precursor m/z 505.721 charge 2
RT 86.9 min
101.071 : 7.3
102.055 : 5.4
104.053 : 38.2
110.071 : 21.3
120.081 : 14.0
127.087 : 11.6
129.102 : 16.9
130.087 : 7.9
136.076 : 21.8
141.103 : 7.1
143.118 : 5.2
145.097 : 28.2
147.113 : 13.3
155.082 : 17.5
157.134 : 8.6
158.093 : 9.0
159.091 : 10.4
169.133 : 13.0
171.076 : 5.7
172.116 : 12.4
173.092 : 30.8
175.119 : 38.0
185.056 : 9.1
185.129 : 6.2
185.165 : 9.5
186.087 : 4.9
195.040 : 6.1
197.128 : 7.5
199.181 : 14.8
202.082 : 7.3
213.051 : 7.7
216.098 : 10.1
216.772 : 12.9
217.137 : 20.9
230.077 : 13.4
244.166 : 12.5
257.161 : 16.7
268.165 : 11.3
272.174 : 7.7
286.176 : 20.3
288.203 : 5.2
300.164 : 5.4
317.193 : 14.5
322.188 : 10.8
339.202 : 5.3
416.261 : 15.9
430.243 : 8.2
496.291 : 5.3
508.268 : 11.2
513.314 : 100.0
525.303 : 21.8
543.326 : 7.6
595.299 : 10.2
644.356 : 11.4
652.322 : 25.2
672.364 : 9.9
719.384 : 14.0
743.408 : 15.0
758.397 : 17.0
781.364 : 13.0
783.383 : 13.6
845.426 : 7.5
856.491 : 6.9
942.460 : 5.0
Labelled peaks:
mz,ion
175.119,y1
322.188,y2
508.268,y3
595.299,y4
652.322,y5
781.364,y6
230.077,b2
158.093,y1-NH3
213.051,b2-NH3
202.082,a2
102.055,imm(E)
120.081,imm(F)
159.091,imm(W)
What it could be:
- DNEGSWFR, 99%
Calculated monoisotopic mass: 1009.4254 Da | Bonds covered: 6 of 7 | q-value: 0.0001 | From protein: Protein NipSnap homolog 1 (NIPSNAP1, Q9BPW8) | Residues: 38-45 | Observed mass: 1009.427 Da

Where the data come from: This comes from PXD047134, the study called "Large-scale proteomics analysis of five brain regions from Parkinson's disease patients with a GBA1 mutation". Sample from Homo sapiens. Recorded for this sample: material: brain tissue; clinical group: idiopathic Parkinson's disease. The peptides result from digestion with trypsin. Instrument used: Q Exactive HF. Fragmentation used: HCD.